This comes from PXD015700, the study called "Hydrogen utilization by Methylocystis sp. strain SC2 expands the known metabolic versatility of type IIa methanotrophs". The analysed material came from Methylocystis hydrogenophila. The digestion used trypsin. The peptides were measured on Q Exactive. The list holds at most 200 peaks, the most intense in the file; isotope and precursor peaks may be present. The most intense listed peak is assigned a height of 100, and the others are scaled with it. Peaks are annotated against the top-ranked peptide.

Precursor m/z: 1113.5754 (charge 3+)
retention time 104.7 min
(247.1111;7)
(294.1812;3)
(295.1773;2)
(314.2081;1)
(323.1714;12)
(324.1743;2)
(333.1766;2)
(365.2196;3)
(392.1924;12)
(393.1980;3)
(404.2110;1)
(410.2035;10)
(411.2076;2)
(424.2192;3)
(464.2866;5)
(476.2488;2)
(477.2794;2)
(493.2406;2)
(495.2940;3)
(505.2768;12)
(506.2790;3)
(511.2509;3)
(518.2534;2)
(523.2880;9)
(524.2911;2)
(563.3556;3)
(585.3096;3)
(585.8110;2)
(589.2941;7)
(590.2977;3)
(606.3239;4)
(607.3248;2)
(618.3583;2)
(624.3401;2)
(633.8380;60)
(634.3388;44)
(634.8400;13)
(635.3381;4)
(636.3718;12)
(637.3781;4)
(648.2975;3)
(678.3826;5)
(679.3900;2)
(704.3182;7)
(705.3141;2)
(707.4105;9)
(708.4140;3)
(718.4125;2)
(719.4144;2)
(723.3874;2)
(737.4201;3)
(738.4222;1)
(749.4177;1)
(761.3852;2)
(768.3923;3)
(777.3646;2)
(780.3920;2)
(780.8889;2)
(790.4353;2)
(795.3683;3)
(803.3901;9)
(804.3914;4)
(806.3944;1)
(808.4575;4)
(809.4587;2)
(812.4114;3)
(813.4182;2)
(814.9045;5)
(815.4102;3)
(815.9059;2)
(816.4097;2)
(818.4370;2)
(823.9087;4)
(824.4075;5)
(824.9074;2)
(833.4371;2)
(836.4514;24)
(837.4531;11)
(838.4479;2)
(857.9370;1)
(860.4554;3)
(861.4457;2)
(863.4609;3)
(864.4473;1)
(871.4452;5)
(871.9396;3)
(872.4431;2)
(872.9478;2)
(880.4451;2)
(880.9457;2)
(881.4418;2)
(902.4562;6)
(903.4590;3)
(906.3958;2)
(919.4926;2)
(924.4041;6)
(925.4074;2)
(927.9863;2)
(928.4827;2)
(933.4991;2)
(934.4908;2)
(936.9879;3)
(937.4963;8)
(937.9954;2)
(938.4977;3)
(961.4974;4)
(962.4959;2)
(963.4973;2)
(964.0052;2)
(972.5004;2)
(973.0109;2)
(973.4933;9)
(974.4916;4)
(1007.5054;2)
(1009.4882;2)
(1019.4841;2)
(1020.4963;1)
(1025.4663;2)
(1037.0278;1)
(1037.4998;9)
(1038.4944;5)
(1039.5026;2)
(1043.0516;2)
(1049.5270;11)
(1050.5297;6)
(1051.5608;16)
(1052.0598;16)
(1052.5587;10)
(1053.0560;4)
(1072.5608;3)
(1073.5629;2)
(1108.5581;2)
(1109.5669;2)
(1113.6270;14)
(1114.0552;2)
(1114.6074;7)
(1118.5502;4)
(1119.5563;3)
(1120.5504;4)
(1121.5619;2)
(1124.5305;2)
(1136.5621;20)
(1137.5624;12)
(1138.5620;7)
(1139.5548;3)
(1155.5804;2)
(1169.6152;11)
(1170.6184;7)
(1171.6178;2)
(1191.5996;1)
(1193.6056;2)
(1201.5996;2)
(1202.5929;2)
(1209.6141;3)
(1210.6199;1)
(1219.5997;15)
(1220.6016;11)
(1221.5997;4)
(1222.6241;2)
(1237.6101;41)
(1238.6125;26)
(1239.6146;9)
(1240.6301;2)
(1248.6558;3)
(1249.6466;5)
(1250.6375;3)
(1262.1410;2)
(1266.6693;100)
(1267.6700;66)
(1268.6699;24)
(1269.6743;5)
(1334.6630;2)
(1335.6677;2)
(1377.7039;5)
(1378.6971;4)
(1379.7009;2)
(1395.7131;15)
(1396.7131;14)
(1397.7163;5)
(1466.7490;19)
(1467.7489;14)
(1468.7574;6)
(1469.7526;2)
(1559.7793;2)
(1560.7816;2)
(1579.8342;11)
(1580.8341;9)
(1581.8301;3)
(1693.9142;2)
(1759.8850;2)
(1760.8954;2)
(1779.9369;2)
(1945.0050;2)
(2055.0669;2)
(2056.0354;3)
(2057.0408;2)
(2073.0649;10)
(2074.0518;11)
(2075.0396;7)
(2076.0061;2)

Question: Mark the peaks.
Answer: y3 +DAK 333.1766, y4 +A 404.2110, y5 +N 518.2534, y6 +A 589.2941, y7 +D 704.3182, y8 +V 803.3901, y9 +V 902.4562, y10 +A 973.4933, y11 +V 1072.5608, y12 +P 1169.6152, y12²⁺ 585.3096, y13 +P 1266.6693, y13²⁺ 633.8380, y14 +E 1395.7131, y15 +A 1466.7490, y16 +L 1579.8342, y18 +SI 1779.9369, y21²⁺ +PPQ 1051.5608, b6 648.2975, b7 +F 795.3683, b8 +E 924.4041, b9 +I 1037.4998, b10 +V 1136.5621, b11 +T 1237.6101, b12 +P 1334.6630, b14 +PQ 1559.7793, b14²⁺ 780.3920, b15²⁺ +S 823.9087, b16 +I 1759.8850, b16²⁺ 880.4451, b17²⁺ +L 936.9879, b18²⁺ +A 972.5004, b19 +E 2073.0649, b19²⁺ 1037.0278, y13-H2O 1248.6558, y13-NH3 1249.6466, y14-H2O 1377.7039, y21-NH3²⁺ 1043.0516, b7-H2O 777.3646, b8-H2O 906.3958, b9-H2O 1019.4841, b10-H2O 1118.5502, b11-H2O 1219.5997, b15-H2O²⁺ 814.9045, b16-H2O²⁺ 871.4452, b17-H2O²⁺ 927.9863, b17-NH3²⁺ 928.4827, b19-NH3 2056.0354, a11 1209.6141, int. PPV 294.1812, int. IVT 314.2081, int. PPQ 323.1714, int. PPVA 365.2196, int. PPQS 410.2035, int. TPPQ 424.2192, int. PPVAV 464.2866, int. PPQSI 523.2880, int. PPVAVV 563.3556, int. PPQSIL 636.3718, int. PPQ 13C 324.1743, int. PPQS 13C 411.2076, int. PPQSI 13C 524.2911, y12²⁺ 13C 585.8110, y6 13C 590.2977, y13²⁺ 13C 634.3388, y13²⁺ 13C2 634.8400, y13²⁺ 13C3 635.3381, int. PPQSIL 13C 637.3781, b14²⁺ 13C 780.8889, y8 13C 804.3914, b15-H2O²⁺ 13C 815.4102, b15-H2O²⁺ 13C2 815.9059, b15-H2O²⁺ 13C3 816.4097, b15²⁺ 13C 824.4075, b15²⁺ 13C2 824.9074, b16-H2O²⁺ 13C 871.9396, b16-H2O²⁺ 13C2 872.4431, b16-H2O²⁺ 13C3 872.9478, b16²⁺ 13C 880.9457, b16²⁺ 13C2 881.4418, y9 13C 903.4590, b8 13C 925.4074, y10 13C 974.4916, b9-H2O 13C 1020.4963, b9 13C 1038.4944, b9 13C2 1039.5026, y21²⁺ 13C 1052.0598, y21²⁺ 13C2 1052.5587, y21²⁺ 13C3 1053.0560, y11 13C 1073.5629, b10-H2O 13C 1119.5563, b10-H2O 13C2 1120.5504, b10-H2O 13C3 1121.5619, b10 13C 1137.5624, b10 13C2 1138.5620, y12 13C 1170.6184, y12 13C2 1171.6178, a11 13C 1210.6199, b11-H2O 13C 1220.6016, b11-H2O 13C2 1221.5997, b11 13C 1238.6125, b11 13C2 1239.6146, y13 13C 1267.6700, y13 13C2 1268.6699, y13 13C3 1269.6743, b12 13C 1335.6677, y14-H2O 13C 1378.6971, y14-H2O 13C2 1379.7009, y14 13C 1396.7131, y14 13C2 1397.7163, y15 13C 1467.7489, y15 13C2 1468.7574, y15 13C3 1469.7526, b14 13C 1560.7816, y16 13C 1580.8341, y16 13C2 1581.8301, b16 13C 1760.8954, b19-NH3 13C 2057.0408, b19 13C 2074.0518, b19 13C2 2075.0396

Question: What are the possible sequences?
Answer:
- EFGADKFEIVTPPQSILAEPPVAVVDANADAK (prob. 99%)

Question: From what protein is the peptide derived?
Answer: Sulfate ABC transporter substrate-binding protein (F7D13_13500, A0ABX6EKU1, Methylocystis rosea), residues 232 to 263 (other genes whose proteins hold it: 1).

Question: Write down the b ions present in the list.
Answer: b6, b7, b8, b9, b10, b11, b12, b14, b15, b16, b17, b18 and b19.

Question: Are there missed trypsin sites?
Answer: The chain stayed uncut after K6, which makes 1.

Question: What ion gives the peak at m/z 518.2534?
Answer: Peak m/z 518.2534 -> y5: the last 5 residues (NADAK), charge 1+.